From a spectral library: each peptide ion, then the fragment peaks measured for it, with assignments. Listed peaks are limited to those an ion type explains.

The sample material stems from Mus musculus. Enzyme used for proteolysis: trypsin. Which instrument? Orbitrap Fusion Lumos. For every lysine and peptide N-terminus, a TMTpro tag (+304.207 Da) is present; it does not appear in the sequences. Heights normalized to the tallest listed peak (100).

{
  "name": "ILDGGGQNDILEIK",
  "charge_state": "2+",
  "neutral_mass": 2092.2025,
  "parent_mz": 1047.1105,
  "mass_to_charge": [451.32,418.30,646.41,305.21,390.30,564.40,1174.60,693.45,531.38,806.53,1287.69,760.45,919.61,703.43,945.53,817.47,1034.64,675.44,1447.80,186.09],
  "h": [100,97,60,52,48,44,44,34,33,26,19,17,17,13,11,10,9,8,8,5],
  "assignment": ["y1","b1","b3","intact tag","a1","y2","b9","y3","b2","y4","b10","b5","y5","b4","b7","b6","y6","y3-H2O","y11","GQ internal"]
}
Estimated confidence: 0.99

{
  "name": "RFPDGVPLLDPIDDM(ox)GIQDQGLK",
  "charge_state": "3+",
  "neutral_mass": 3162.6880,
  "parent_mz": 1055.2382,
  "mass_to_charge": [1414.80,451.32,948.56,820.46,976.55,621.43,864.51,1186.69,992.57,749.48,732.46,439.25,537.31,1299.77,410.74,305.21,975.54,564.40,1271.78,183.15,211.14,326.17,1854.99,461.32,441.20,959.53,1685.91,1162.67,1739.96,488.78,1158.69,974.56,580.39,1245.71,877.48,812.97,803.44,1105.65,756.43,435.12,1749.90,244.09,324.23,318.15],
  "h": [100,50,34,31,27,25,17,16,16,15,15,12,11,11,11,11,10,9,9,9,8,8,8,8,7,7,7,7,6,5,5,5,5,4,4,4,4,4,3,3,3,3,3,3],
  "assignment": ["b10","y1","a6","b4","b6","y3","y5","b8","y6","y4","y4-NH3","PLLD internal","b7++","b9","b4++","intact tag","y6-NH3","y2","a9","PL-CO internal","PL internal","LDP internal","b14","b1","DPID internal","b6-NH3","y13-CH4SO","y8","b13","b6++","a8","y6-H2O","a2","y9-CH4SO","b5","b12++","b4-NH3","y7","b11++","DDM(ox)G internal","y13","QD internal","PLL internal","M(ox)GI internal"]
}
Estimated confidence: 0.99

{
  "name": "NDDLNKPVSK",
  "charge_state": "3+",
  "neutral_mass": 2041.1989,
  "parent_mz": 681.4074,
  "mass_to_charge": [734.47,649.31,538.35,305.21,1308.74,451.32,876.44,534.28,1280.74,762.40,1166.77,419.26,1393.90,637.42,1504.86,1508.93,848.44,660.44,716.46,1591.89,547.35,1476.87,775.46,391.26],
  "h": [100,42,36,33,31,23,23,21,14,12,9,9,9,7,7,7,5,5,5,3,3,3,3,2],
  "assignment": ["y4","b3","y2","intact tag","b6","y1","b5","b2","a6","b4","y5","b1","y7","y3","b8","y8","a5","LNK internal","y4-H2O","b9","NK internal","a8","DLNK internal","a1"]
}
Estimated confidence: 0.99

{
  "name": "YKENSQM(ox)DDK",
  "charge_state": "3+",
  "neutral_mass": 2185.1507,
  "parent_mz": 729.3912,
  "mass_to_charge": [451.32,305.21,566.35,681.37,1143.67,764.41,1671.84,1358.75,468.28,979.50,440.28,1556.82,1093.54,515.31,900.58,1222.59,1330.76,615.85,1029.62,450.79],
  "h": [100,84,65,43,40,37,34,34,34,29,27,24,21,21,17,17,13,13,12,10],
  "assignment": ["y1","intact tag","y2","y3","b4","y4-CH4SO","b9-CH4SO","b6","b1","y6-CH4SO","a1","b8-CH4SO","y7-CH4SO","b3++","b2","y8-CH4SO","a6","b5++","b3","b2++"]
}
Estimated confidence: 0.99

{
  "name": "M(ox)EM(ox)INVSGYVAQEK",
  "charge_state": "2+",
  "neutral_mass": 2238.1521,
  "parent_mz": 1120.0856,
  "mass_to_charge": [451.32,779.46,580.36,708.42,1185.64,305.21,664.33,452.25,891.46,581.29,1098.61,878.53,517.29,990.53,1398.75,691.40,777.42,1297.65,1284.71,955.46,1077.56,728.33,1396.71,841.41,1041.59,562.35,553.30,1594.88,1134.58,1467.76,1054.53,1088.09,813.41],
  "h": [100,79,61,53,49,47,36,34,33,32,30,30,28,28,25,23,23,17,15,14,13,12,11,11,9,9,9,7,7,7,7,7,6],
  "assignment": ["y1","y4","y2","y3","y8","intact tag","b3-CH4SO","b1","b5-CH4SO","b2","y7","y5","b2-CH4SO","b6-CH4SO","y10","y3-NH3","b4-CH4SO","b9-CH4SO","y9","b5","b7-CH4SO","b3","b10-CH4SO","b4","y6","y2-H2O","a2","y12-CH4SO","b8-CH4SO","b11-CH4SO","b6","precursor-CH4SO++","a4"]
}
Estimated confidence: 0.99

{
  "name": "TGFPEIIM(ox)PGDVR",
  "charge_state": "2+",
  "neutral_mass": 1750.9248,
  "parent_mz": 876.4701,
  "mass_to_charge": [274.19,610.35,1078.59,949.53,175.12,305.21,836.45,582.36,463.28,543.29,1282.68,852.49,1062.62,406.26,340.19,1142.59,1414.75,526.26,921.53,270.11,1034.62,739.41,257.16,378.27,158.09],
  "h": [100,35,20,19,17,17,16,15,11,8,8,7,7,7,6,5,5,5,5,4,4,4,3,3,2],
  "assignment": ["y2","b3","y10-CH4SO","b6","y1","intact tag","b5","a3","b2","y5","y12-CH4SO","y8-CH4SO","b7","b1","PEI internal","y10","b11-CH4SO","y5-NH3","a6","PGD internal","a7","y7-CH4SO","y2-NH3","a1","y1-NH3"]
}
Estimated confidence: 0.99